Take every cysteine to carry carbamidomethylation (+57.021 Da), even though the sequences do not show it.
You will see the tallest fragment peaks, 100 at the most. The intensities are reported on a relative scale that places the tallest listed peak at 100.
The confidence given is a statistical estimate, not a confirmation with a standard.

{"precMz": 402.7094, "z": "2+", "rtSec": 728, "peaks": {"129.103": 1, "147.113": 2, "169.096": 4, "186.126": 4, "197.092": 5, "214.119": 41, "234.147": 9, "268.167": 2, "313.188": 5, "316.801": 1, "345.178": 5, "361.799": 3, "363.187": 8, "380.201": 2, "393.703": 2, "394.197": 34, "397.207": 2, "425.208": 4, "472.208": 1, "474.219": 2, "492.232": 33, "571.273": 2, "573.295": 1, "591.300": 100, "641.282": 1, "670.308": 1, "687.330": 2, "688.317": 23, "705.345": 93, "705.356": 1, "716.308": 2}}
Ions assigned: {"147.113": "y1+", "234.147": "y2+", "363.187": "y3+", "492.232": "y4+", "591.300": "y5+", "705.345": "y6+", "214.119": "b2+", "313.188": "b3+", "571.273": "b5+", "129.103": "y1-H2O+", "345.178": "y3-H2O+", "474.219": "y4-H2O+", "573.295": "y5-H2O+", "687.330": "y6-H2O+", "688.317": "y6-NH3+", "197.092": "b2-NH3+", "425.208": "b4-NH3+", "641.282": "b6-NH3+", "186.126": "a2+", "393.703": "precursor-H2O++", "394.197": "precursor-NH3++", "472.208": "int NVEE"}
Interpretation: VNVEESK
Certainty: 99%
Lower-ranked matches: none
Modifications: none; Elemental formula: C33H57N9O14; Calculated monoisotopic mass: 803.4025 Da; Precursor mass error: +2.2 ppm; Bond coverage: 6 of 6; From protein: Co-chaperone protein p23 (CEY00_Acc31603, A0A2R6P5V9); Organism: Actinidia chinensis; Observed mass: 803.404 Da; Order not fixed by the main ion series: none

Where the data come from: Sample from Actinidia chinensis. Recorded for this sample: material: extracellular vesicles from pollen; treatment: germinated pollen; medium: germination medium (10% sucrose, boric acid, calcium nitrate). enzyme=trypsin. MS/MS acquired on TripleTOF 6600.